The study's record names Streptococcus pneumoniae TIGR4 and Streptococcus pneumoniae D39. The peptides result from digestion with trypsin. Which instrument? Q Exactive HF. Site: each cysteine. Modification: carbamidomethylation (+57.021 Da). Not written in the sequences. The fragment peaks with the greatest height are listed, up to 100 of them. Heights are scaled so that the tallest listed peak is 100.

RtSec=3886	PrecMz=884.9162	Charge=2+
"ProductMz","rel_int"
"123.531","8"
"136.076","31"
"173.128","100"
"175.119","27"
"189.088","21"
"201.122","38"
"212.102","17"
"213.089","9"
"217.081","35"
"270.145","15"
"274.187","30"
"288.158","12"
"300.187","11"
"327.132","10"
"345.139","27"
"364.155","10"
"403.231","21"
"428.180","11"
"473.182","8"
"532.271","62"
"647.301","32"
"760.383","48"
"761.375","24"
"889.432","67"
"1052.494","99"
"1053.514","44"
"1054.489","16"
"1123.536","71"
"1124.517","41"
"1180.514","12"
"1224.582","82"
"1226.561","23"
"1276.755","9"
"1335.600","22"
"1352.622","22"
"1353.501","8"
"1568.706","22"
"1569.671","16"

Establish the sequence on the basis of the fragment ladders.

The precursor ion at m/z 884.9162 carries charge 2+, so its neutral mass is 1767.818 Da.

Here is the y series, read from the C-terminus and starting from water plus a proton (19.018):
y1 175.119: +156.101 = R
y2 274.187: +99.068 = V
y3 403.231: +129.044 = E
y4 532.271: +129.040 = E
y5 647.301: +115.030 = D
y6 760.383: +113.082 = L/I
y7 889.432: +129.049 = E
y8 1052.494: +163.062 = Y
y9 1123.536: +71.042 = A
y10 1224.582: +101.046 = T
y11 1352.622: +128.040 = Q
y13 1568.706: +216.084 = tentatively D + T, or E + S, order unknown
MH+ minus the last y ion: 200.12 = tentatively L/I + S, or T + V, order unknown

In the b series, reading runs from the N-terminus and begins at a proton (1.007):
b2 201.122: +200.115 = tentatively L/I + S, or T + V, order unknown
b3 288.158: +87.036 = S

b 288.158 plus y 1352.622 differs from the neutral mass plus two protons by 129.05 = E

So far the sequence reads [200.115 Da]SEQTAYELDEEVR, with masses in place of the unread parts. L stands for leucine or isoleucine, which have the same mass.

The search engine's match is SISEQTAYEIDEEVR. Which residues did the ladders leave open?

200.115 = SI (calculated 200.116)
Calculated mass 1767.816 Da; observed 1767.818 Da.

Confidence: 0.99
Marked peaks: 173.128 is a2 | 1052.494 is y8 | 1224.582 is y10 | 1123.536 is y9 | 889.432 is y7 | 532.271 is y4 | 760.383 is y6 | 201.122 is b2 | 217.081 is internal SE | 647.301 is y5 | 136.076 is imm. Y | 274.187 is y2 | 345.139 is internal SEQ | 175.119 is y1 | 1352.622 is y11 | 1568.706 is y13 | 1335.600 is y11-NH3 | 189.088 is internal SE-CO | 403.231 is y3 | 270.145 is b3-H2O | 288.158 is b3 | 327.132 is internal SEQ-H2O